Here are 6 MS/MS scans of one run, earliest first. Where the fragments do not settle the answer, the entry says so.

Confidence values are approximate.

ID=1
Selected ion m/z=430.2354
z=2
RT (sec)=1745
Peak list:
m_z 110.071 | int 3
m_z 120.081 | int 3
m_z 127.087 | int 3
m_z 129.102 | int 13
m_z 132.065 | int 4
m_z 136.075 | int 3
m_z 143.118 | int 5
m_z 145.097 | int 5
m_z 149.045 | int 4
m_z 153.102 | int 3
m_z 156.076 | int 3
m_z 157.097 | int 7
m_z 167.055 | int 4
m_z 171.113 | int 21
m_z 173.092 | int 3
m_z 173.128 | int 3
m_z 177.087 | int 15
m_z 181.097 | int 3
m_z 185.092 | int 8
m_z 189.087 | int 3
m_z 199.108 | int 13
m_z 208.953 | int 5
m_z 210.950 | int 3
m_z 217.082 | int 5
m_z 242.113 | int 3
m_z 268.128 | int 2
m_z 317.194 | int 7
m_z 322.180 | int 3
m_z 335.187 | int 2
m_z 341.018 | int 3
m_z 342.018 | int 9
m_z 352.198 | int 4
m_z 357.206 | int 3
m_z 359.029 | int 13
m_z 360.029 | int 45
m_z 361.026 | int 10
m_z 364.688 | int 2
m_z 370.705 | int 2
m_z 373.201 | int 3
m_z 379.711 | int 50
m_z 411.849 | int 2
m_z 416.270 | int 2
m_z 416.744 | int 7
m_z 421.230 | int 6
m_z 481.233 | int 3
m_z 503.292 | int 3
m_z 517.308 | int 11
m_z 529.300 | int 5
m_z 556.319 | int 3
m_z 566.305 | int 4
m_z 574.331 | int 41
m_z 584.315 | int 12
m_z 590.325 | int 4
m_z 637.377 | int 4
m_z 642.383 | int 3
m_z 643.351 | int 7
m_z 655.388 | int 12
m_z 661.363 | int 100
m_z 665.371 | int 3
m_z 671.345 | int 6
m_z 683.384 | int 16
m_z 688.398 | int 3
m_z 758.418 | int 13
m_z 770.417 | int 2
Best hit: TPSGSLARA
Confidence: secure
Lower-ranked matches: none in contention
Fragment matches:
- y3, 317.194
- y5, 517.308
- y6, 574.331
- y7, 661.363
- y8, 758.418
- y8^2+, 379.711
- b2, 199.108
- b8, 770.417
- y6-H2O, 556.319
- y7-H2O, 643.351
- y7-H2O^2+, 322.180
- y8-H2O^2+, 370.705
- b2-H2O, 181.097
- b3-H2O, 268.128
- a2, 171.113
- prec-H2O^2+, 421.230
- int. PS-CO, 157.097
- int. PS, 185.092
- int. PSG, 242.113

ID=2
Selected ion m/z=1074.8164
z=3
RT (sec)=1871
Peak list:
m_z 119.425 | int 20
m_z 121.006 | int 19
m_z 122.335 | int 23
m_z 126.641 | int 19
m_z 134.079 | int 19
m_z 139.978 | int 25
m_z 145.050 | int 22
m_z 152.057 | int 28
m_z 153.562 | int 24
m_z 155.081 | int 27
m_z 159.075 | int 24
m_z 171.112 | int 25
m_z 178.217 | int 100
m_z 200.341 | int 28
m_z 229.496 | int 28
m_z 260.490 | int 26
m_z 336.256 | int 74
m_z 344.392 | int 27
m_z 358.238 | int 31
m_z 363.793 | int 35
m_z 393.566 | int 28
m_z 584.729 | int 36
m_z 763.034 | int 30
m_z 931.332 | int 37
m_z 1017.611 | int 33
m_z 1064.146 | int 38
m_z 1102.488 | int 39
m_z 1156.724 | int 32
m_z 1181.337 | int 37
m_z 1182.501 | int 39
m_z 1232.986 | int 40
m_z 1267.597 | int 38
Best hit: no reliable match

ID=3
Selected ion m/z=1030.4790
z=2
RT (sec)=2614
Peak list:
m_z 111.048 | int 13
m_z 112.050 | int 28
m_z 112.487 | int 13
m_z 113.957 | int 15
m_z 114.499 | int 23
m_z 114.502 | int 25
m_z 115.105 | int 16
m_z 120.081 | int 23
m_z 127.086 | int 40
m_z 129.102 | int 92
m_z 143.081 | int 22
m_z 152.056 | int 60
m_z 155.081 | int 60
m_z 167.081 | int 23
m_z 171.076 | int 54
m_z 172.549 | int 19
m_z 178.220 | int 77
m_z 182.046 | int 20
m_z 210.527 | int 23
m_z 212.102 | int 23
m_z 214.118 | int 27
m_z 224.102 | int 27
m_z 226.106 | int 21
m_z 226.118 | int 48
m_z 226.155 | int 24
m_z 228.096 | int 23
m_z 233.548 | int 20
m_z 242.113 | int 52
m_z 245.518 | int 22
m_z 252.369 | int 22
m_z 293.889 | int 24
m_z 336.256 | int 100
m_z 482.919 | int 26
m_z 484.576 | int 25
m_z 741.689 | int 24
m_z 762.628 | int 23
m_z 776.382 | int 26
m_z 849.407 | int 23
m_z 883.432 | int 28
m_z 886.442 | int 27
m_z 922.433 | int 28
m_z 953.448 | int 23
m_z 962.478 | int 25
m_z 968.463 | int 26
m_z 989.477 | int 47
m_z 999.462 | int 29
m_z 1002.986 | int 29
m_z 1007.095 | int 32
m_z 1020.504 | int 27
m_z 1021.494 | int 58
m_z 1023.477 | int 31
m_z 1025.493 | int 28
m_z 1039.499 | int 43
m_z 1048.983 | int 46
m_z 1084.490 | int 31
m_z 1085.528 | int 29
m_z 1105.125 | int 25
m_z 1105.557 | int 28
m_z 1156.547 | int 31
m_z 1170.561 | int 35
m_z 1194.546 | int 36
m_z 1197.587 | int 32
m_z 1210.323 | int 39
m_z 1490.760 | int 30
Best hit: unidentified

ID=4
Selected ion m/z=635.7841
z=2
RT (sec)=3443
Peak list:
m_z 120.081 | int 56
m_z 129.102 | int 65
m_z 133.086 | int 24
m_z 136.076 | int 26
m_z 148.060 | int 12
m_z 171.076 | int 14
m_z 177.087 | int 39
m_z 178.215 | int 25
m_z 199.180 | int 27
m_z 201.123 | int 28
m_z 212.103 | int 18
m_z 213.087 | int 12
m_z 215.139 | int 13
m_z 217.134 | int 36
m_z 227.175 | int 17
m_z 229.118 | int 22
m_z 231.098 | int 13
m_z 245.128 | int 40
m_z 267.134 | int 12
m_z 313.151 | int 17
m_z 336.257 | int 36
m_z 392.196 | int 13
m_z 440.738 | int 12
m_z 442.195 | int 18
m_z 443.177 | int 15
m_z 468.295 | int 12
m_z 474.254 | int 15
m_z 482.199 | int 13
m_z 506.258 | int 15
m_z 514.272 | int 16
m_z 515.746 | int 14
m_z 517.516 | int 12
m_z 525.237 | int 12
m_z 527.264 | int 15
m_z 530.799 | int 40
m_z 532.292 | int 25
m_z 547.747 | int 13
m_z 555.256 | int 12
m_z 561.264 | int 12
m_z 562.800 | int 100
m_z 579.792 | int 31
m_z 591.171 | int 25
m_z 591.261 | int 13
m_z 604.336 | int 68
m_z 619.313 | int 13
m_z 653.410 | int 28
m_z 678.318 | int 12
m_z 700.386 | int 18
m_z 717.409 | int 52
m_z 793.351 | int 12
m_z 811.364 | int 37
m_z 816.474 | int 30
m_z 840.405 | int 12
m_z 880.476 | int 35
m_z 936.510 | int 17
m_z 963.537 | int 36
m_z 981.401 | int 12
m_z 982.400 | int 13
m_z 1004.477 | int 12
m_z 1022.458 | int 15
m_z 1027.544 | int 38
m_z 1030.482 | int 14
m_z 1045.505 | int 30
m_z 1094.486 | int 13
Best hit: not identified

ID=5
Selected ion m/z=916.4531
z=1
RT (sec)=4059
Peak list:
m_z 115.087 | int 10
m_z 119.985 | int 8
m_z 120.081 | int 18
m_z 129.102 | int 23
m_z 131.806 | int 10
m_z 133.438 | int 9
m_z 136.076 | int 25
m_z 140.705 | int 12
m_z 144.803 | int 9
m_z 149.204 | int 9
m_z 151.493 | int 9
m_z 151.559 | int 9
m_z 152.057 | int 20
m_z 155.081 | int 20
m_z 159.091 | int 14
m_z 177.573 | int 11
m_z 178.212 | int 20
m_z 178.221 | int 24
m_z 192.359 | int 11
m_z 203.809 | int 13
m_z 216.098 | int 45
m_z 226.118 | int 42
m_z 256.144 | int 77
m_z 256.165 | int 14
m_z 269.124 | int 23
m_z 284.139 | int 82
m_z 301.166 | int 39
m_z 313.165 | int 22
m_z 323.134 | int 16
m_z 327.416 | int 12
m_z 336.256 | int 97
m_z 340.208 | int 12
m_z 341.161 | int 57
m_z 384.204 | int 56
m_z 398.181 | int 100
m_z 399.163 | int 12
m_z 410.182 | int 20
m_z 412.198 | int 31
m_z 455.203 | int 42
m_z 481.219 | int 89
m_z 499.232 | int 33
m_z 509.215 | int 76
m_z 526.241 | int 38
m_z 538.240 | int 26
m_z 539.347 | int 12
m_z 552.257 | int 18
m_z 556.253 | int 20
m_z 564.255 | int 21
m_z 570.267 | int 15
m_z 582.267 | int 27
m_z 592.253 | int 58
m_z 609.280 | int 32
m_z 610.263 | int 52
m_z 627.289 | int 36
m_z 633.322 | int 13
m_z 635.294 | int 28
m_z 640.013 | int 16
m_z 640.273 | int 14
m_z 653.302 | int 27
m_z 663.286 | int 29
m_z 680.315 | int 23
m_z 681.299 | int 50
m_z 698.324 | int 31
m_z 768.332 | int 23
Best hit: PWAGSAQSL
Confidence: probable
Lower-ranked matches: AGPWNTASL [outside chance]
More than one sequence is compatible with the scan.
Fragment matches under the best match:
- y7, 633.322
- b2, 284.139
- b4, 412.198
- b5, 499.232
- b6, 570.267
- b7, 698.324
- b5-H2O, 481.219
- b6-H2O, 552.257
- b7-H2O, 680.315
- b7-NH3, 681.299
- b8-NH3, 768.332
- a2, 256.144
- a4, 384.204
- int. AGS, 216.098
- immonium W, 159.091

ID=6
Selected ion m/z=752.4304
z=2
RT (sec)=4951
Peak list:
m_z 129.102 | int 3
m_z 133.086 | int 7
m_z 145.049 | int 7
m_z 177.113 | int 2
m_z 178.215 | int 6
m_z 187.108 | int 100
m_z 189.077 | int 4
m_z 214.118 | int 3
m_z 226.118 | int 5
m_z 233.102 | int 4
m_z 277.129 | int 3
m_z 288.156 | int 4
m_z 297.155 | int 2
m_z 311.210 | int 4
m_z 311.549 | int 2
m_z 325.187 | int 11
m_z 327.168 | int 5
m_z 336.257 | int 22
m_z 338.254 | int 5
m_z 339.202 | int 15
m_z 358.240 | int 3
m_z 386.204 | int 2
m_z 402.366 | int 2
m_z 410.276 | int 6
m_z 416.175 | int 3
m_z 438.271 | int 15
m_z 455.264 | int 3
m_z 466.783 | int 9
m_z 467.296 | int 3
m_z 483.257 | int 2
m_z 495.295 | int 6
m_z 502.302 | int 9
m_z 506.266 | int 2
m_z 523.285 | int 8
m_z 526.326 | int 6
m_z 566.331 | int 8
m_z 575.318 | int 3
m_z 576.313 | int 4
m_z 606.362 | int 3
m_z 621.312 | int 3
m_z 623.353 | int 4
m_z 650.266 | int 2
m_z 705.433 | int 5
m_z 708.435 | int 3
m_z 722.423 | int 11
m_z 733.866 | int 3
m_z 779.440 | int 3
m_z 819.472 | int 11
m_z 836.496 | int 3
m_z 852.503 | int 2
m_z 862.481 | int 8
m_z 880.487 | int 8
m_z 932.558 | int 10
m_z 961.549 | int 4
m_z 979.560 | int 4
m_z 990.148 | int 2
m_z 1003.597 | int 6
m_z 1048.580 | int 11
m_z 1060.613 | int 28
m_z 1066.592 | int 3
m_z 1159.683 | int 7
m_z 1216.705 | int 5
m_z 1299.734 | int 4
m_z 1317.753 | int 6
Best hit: VPGAIPGIGGIAGVGTPA
Confidence: secure
Lower-ranked matches: none in contention
Fragment matches:
- y2, 187.108
- y3, 288.156
- y13, 1066.592
- b4, 325.187
- b5, 438.271
- b8, 705.433
- b10, 819.472
- b11, 932.558
- b12, 1003.597
- b13, 1060.613
- b14, 1159.683
- b15, 1216.705
- b16, 1317.753
- y4-H2O, 327.168
- y6-H2O, 483.257
- y13-H2O, 1048.580
- b16-H2O, 1299.734
- a5, 410.276
- int. GVG, 214.118
- int. PGA, 226.118
- int. PGAI, 339.202
- int. PGIGGI, 495.295

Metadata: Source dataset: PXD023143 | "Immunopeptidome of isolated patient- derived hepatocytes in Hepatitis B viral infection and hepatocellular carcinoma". Source species: Homo sapiens. The peptides were not produced by a protease digestion step. These are HCD spectra acquired on Orbitrap Fusion Lumos.